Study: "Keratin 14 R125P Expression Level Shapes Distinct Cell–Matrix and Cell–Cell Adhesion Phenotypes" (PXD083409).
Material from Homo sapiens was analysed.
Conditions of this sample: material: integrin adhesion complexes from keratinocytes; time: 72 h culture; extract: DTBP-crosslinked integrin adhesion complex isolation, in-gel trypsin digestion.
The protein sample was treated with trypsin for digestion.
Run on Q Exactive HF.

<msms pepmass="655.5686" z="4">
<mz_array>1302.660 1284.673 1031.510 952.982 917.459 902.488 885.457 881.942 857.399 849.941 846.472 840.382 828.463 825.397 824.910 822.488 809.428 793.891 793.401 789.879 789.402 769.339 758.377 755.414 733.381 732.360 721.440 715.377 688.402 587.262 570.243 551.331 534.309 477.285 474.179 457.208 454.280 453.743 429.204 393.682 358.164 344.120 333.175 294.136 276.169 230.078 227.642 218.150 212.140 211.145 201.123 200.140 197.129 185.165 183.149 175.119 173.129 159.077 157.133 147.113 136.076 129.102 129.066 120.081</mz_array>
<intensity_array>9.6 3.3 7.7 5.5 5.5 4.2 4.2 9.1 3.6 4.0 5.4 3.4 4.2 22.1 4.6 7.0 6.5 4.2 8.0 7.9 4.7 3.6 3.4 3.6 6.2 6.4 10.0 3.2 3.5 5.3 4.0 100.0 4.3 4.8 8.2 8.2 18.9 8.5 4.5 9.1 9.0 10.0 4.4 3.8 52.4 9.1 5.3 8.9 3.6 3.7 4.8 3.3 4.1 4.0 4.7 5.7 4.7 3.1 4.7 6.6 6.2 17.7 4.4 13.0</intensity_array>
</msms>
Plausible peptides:
1) QC(+57.02)ANLQAAIADAEQ(+0.98)RGEM(+15.99)ALKDAK (0.75)
2) anything else (0.25)
Measured neutral mass: 2618.245 Da
Ion assignments:
  129.102 y1-H2O
  147.113 y1
  200.140 y2-H2O
  201.123 y2-NH3
  218.150 y2
  333.175 y3
  474.179 b4
  570.243 b5-NH3
  587.262 b5
  732.360 y13 2+
  769.339 b7-NH3
  789.879 y14 2+
  793.401 y15-CH4SO 2+
  825.397 y15 2+
  840.382 b8-NH3
  849.941 y16-CH4SO 2+
  857.399 b8
  881.942 y16 2+
  885.457 y17-CH4SO 2+
  917.459 y17 2+
  952.982 y18 2+